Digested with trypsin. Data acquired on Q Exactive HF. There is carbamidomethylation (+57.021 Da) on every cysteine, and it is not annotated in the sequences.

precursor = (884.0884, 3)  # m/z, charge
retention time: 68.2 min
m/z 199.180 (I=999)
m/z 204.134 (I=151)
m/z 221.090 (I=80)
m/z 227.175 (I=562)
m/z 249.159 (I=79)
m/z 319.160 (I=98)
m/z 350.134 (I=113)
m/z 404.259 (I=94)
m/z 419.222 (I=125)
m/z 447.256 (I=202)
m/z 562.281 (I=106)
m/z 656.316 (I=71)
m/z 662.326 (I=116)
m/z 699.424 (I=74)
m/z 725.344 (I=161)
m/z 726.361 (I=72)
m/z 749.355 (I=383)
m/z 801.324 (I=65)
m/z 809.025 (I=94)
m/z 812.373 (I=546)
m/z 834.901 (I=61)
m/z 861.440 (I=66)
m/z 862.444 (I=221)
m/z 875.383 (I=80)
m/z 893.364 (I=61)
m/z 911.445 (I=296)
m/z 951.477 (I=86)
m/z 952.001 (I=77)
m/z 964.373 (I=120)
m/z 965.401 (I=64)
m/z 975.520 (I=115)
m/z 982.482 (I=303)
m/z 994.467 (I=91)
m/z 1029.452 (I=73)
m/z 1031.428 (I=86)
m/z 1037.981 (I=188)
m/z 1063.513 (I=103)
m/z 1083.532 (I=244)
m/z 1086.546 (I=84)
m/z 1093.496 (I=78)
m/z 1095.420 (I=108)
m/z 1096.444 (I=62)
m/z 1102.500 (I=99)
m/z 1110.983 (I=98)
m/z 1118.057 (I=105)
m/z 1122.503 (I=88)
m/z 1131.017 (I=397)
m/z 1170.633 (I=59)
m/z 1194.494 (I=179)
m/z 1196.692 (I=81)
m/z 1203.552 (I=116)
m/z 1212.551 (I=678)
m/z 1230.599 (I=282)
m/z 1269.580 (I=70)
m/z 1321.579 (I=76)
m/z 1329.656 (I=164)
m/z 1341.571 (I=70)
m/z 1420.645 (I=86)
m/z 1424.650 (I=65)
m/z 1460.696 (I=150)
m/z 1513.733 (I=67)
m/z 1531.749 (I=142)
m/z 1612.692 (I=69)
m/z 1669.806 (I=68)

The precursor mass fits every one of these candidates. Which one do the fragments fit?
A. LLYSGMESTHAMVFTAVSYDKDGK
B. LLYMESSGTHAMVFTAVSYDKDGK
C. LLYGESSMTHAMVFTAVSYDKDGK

C fits best. The number of matched b and y ions is 20 for A, 20 for B and 22 for C.

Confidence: firm
Fragment ions:
- a2, 199.18
- y2, 204.13
- int YG, 221.09
- b2, 227.18
- y3, 319.16
- int YGE, 350.13
- b4, 447.26
- y5, 562.28
- y6, 725.34
- y7, 812.37
- b15 2+, 834.90
- y8, 911.45
- y9, 982.48
- y18 2+, 994.47
- y19-NH3 2+, 1029.45
- y19 2+, 1037.98
- y10, 1083.53
- b20-H2O 2+, 1093.50
- b20 2+, 1102.50
- y21-NH3 2+, 1122.50
- y21 2+, 1131.02
- y22-H2O 2+, 1203.55
- y22 2+, 1212.55
- y11, 1230.60
- b12, 1321.58
- y12, 1329.66
- b13, 1420.65
- y13, 1460.70
- y14-H2O, 1513.73
- y14, 1531.75